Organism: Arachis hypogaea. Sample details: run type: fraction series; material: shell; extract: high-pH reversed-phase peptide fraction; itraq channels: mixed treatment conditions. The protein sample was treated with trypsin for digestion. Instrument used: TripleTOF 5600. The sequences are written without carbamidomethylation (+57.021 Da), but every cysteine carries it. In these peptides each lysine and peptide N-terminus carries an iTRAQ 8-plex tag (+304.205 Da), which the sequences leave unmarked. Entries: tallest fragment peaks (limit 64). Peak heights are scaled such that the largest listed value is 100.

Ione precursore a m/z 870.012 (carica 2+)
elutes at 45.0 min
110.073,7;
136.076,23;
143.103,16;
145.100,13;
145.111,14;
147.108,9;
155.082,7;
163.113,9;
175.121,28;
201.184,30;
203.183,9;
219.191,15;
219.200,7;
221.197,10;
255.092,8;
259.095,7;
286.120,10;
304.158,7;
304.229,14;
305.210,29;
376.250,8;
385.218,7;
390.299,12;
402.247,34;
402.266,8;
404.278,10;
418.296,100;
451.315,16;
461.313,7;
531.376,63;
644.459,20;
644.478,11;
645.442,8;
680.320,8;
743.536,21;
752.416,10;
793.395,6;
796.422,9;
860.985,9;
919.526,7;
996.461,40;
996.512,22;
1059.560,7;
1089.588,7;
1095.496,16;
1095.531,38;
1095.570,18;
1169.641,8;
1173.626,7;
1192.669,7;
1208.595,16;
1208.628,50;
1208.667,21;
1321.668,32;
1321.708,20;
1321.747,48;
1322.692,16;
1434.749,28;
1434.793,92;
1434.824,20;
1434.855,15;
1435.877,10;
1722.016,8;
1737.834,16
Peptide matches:
#1 LLLVSQTYDNLR - secure
Formula: C71[13C]7H131N20[15N]O23
Monoisotopic mass: 1737.9932 Da
Share of listed intensity explained: 49%
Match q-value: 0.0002
Measured neutral mass: 1738.009 Da
Peak annotations:
m/z 136.076: immonium Y
m/z 175.121: y1
m/z 305.210: cleaved tag
m/z 385.218: y3-NH3
m/z 390.299: a1
m/z 402.247: y3
m/z 418.296: b1
m/z 531.376: b2
m/z 644.459: b3
m/z 743.536: b4
m/z 860.985: p-H2O^2+
m/z 996.461: y8
m/z 1095.531: y9
m/z 1208.628: y10
m/z 1321.708: y11
m/z 1434.793: b10-NH3